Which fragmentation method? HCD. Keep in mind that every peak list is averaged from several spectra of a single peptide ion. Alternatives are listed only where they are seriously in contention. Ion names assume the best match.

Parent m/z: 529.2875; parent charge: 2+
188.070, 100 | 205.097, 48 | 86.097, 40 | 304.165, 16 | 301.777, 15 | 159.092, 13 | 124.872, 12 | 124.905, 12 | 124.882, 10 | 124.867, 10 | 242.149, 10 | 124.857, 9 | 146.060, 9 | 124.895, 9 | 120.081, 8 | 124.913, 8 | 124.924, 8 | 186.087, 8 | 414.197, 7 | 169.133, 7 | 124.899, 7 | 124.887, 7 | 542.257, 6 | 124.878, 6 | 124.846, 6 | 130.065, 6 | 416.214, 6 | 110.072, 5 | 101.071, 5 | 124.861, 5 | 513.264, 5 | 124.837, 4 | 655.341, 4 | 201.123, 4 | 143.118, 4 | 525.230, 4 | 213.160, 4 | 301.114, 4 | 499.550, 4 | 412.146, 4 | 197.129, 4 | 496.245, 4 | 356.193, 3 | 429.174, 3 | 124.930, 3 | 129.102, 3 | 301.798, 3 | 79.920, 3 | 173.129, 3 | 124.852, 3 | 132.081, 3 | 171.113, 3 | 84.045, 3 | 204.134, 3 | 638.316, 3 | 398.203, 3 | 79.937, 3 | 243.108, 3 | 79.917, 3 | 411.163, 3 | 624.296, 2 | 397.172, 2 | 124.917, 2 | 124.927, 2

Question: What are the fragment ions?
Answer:
| m/z | ion |
|---|---|
| 205.10 | y_1 |
| 304.17 | y_2 |
| 242.15 | b_2 |
| 356.19 | b_3 |
| 542.26 | b_5 |
| 655.34 | b_6 |
| 525.23 | b_5-NH3 |
| 638.32 | b_6-NH3 |
| 301.11 | internal-NAD |
| 414.20 | internal-NADL |
| 429.17 | internal-QNAD |
| 84.05 | Q-NH3 immonium |
| 86.10 | L/I immonium |
| 101.07 | Q immonium |
| 159.09 | W immonium |

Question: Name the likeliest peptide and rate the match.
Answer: LQNADLVVW
How sure: confident

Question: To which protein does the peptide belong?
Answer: High-affinity zinc uptake system protein ZnuA (znuA, P39172), residues 72 to 80.

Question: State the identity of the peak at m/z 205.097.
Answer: m/z 205.097 = y_1; the last residue (W), charge 1+.

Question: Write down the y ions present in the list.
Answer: y1 and y2.

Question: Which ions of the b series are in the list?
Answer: b2, b3, b5 and b6.